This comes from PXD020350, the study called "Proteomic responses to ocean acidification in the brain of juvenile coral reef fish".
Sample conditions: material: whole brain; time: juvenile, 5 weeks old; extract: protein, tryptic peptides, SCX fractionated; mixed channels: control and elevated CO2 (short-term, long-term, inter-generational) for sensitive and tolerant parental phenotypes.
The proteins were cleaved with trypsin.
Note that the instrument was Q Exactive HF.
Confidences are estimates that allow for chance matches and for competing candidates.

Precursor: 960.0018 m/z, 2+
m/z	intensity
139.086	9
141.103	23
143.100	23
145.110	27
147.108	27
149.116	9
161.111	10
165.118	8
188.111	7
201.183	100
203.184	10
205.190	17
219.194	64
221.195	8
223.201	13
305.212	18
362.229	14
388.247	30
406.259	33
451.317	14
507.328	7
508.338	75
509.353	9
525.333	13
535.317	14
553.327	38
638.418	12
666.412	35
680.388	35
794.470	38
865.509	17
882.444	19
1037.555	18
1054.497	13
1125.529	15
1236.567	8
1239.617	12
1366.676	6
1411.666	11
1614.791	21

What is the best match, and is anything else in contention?
(itraq8)-TFLQAGDSDGDGK(itraq8)
P(correct): 0.99

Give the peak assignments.
- 305.212: cleaved tag
- 406.259: b(1)
- 451.317: y(1)
- 508.338: y(2)
- 525.333: a(2)
- 535.317: b(2)-H2O
- 553.327: b(2)
- 638.418: a(3)
- 666.412: b(3)
- 680.388: y(4)
- 794.470: b(4)
- 865.509: b(5)
- 882.444: y(6)
- 1037.555: b(7)
- 1054.497: y(8)
- 1125.529: y(9)
- 1236.567: y(10)-NH3
- 1239.617: b(9)
- 1366.676: y(11)
- 1411.666: b(11)